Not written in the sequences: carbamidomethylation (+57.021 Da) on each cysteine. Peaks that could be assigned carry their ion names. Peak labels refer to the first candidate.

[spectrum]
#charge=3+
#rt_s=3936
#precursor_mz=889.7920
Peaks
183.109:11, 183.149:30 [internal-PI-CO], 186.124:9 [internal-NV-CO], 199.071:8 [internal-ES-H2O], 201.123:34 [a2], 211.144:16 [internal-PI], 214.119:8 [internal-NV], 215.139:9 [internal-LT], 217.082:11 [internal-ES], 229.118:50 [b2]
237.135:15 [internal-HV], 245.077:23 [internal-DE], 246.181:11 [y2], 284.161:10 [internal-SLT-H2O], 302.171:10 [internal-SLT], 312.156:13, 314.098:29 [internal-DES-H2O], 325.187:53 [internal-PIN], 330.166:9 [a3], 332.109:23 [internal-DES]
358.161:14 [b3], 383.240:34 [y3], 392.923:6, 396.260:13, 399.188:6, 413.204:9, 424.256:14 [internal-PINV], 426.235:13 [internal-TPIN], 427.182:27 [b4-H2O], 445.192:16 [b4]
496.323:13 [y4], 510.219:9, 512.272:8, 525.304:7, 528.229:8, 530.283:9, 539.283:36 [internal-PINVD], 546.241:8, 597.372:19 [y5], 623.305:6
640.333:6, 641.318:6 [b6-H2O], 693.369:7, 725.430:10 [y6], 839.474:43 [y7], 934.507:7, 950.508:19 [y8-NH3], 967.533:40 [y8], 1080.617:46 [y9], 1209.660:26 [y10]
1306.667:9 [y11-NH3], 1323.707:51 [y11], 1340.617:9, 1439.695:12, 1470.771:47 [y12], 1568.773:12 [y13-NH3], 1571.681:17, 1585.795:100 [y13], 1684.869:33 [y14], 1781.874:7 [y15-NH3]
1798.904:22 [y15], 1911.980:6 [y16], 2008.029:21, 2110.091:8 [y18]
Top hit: LDESLTPINVDFNELQNQTLHVK
Estimated confidence: 99%
Could also be: -
Modifications: none; Formula: C117H187N31O40; Monoisotopic mass: 2666.3552 Da; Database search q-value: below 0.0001; Protein: carbonic anhydrase (G4VP62); Order taken from the database: L1-D2, T6-P7, V22-K23

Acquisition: The sample was obtained from Schistosoma mansoni. Sample details: material: esophageal fragment; time: adult, 45 days after mouse infection. Digestion enzyme: trypsin.